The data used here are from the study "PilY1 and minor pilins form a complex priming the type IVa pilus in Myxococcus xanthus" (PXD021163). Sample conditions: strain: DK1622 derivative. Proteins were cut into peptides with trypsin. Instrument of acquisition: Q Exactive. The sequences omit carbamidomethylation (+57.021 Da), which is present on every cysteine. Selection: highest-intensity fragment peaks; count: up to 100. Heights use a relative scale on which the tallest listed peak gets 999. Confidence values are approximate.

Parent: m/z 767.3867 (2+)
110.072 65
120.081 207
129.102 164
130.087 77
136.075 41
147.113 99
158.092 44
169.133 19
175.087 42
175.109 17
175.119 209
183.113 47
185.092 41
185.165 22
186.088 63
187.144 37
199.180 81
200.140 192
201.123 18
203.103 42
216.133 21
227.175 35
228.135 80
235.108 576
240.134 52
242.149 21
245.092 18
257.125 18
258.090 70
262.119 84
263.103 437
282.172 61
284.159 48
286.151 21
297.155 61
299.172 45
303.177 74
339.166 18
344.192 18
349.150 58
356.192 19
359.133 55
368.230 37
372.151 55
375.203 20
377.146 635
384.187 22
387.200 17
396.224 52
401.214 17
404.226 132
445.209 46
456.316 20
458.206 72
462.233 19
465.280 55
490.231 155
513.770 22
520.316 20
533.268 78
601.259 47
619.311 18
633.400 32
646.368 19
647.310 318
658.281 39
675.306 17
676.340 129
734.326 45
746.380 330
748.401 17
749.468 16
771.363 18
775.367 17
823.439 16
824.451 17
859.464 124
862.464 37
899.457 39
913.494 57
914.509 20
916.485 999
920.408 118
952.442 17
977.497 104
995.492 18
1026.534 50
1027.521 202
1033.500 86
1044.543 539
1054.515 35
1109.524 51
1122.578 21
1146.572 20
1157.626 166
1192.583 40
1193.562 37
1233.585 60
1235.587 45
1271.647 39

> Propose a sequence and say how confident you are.
DFNLQGLVNETQR, probability 99%

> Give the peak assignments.
m/z 916.485: y8
m/z 377.146: b3
m/z 235.108: a2
m/z 1044.543: y9
m/z 263.103: b2
m/z 746.380: y6
m/z 647.310: y5
m/z 175.119: y1
m/z 120.081: imm(F)
m/z 1027.521: y9-NH3
m/z 200.140: int(NL-CO)
m/z 1157.626: y10
m/z 490.231: b4
m/z 404.226: y3
m/z 859.464: y7
m/z 262.119: int(FN)
m/z 228.135: int(NL)
m/z 533.268: y4
m/z 303.177: y2
m/z 186.088: int(QG)
m/z 349.150: a3
m/z 359.133: b3-H2O
m/z 1026.534: y9-H2O
m/z 601.259: b5-NH3
m/z 299.172: int(LQG)
m/z 158.092: y1-NH3
m/z 658.281: b6-NH3
m/z 899.457: y8-NH3
m/z 513.770: y9-H2O(2+)
m/z 286.151: y2-NH3
m/z 242.149: int(LQ)
m/z 375.203: int(FNL)
m/z 462.233: a4
m/z 356.192: int(NLQ)
m/z 245.092: b2-H2O
m/z 771.363: b7-NH3
m/z 675.306: b6
m/z 387.200: y3-NH3